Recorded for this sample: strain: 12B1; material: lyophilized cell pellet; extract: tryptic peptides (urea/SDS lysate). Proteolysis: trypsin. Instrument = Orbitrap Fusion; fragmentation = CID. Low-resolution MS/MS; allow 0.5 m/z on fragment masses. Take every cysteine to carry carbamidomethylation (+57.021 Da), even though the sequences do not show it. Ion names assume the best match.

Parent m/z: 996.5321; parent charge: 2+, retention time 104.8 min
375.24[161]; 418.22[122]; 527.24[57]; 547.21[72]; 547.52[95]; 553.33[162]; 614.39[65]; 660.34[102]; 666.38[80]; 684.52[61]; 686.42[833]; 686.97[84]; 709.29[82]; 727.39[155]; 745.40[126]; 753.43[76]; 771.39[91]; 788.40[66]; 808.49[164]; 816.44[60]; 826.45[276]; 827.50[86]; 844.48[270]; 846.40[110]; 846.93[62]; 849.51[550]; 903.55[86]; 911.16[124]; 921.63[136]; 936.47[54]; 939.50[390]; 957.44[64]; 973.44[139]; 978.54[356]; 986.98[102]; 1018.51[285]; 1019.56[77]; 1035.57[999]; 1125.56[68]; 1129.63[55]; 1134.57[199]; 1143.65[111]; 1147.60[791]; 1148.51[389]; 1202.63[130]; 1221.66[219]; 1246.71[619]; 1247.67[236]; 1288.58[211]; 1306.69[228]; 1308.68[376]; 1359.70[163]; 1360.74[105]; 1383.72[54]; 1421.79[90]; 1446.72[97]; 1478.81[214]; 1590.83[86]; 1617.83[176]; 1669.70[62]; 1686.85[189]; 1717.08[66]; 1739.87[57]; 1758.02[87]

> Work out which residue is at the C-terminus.
Arginine [R].

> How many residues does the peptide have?
19 residues in total.

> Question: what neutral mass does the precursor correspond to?
The m/z less the proton mass (1.00728), all multiplied by 2, is 1991.050 Da.

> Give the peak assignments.
375.24 = y3, 553.33 = b6-H2O, 666.38 = b7-H2O, 684.52 = b7, 686.42 = y6, 753.43 = b8-H2O, 771.39 = b8, 849.51 = y7, 939.50 = b10-H2O, 957.44 = b10, 978.54 = y8, 1018.51 = y9-NH3, 1019.56 = y9-NH3 isotope, 1035.57 = y9, 1125.56 = b12-H2O, 1134.57 = y10, 1143.65 = b12, 1221.66 = y11, 1288.58 = b13-H2O, 1306.69 = b13, 1308.68 = y12, 1421.79 = y13, 1478.81 = y14, 1617.83 = b16, 1717.08 = b17

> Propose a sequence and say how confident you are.
ELSALGLSSVGEYPTIVTR
Confidence in the match: very high, 99%

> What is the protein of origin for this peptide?
5'-nucleotidase (AB1Y20_008254, A0AB34IWM6), residues 294 to 312.

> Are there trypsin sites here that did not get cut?
No, none.